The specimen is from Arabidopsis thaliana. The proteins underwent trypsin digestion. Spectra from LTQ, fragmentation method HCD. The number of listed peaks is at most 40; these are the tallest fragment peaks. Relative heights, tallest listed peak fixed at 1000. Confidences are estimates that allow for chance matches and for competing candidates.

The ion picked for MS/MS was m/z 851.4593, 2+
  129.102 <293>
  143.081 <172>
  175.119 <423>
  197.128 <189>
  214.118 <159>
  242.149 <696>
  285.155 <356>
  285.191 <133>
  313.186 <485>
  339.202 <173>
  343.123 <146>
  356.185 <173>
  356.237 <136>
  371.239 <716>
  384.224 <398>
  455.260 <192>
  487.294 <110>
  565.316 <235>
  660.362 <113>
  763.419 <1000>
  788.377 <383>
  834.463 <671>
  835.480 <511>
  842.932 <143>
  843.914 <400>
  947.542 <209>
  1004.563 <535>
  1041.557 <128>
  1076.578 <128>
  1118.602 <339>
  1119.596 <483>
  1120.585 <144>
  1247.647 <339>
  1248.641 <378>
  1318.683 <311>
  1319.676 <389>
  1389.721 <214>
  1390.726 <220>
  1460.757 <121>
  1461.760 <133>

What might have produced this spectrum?
1) AAVAAAENGLAPTH[+57.0215]PVR, 90%

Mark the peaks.
m/z 175.12: y1
m/z 371.24: y3
m/z 565.32: y4
m/z 763.42: y6
m/z 834.46: y7
m/z 947.54: y8
m/z 1004.56: y9
m/z 1118.60: y10
m/z 1247.65: y11
m/z 1318.68: y12
m/z 1389.72: y13
m/z 1460.76: y14
m/z 143.08: b2
m/z 242.15: b3
m/z 313.19: b4
m/z 384.22: b5
m/z 455.26: b6
m/z 285.19: a4
m/z 842.93: p-NH3^2+
m/z 197.13: internal-PV
m/z 214.12: internal-AAA
m/z 285.16: internal-NGL
m/z 339.20: internal-GLAP
m/z 1248.64: y11 isotope
m/z 1319.68: y12 isotope
m/z 1390.73: y13 isotope
m/z 1461.76: y14 isotope

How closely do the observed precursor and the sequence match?
The expected m/z is 851.4552, making the error +4.8 ppm.

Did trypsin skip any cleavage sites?
None present.

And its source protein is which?
14-3-3-like protein GF14 epsilon (GRF10, P48347), residues 155 to 171; the same sequence is also encoded elsewhere (other genes: 2).

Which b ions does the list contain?
b2, b3, b4, b5 and b6.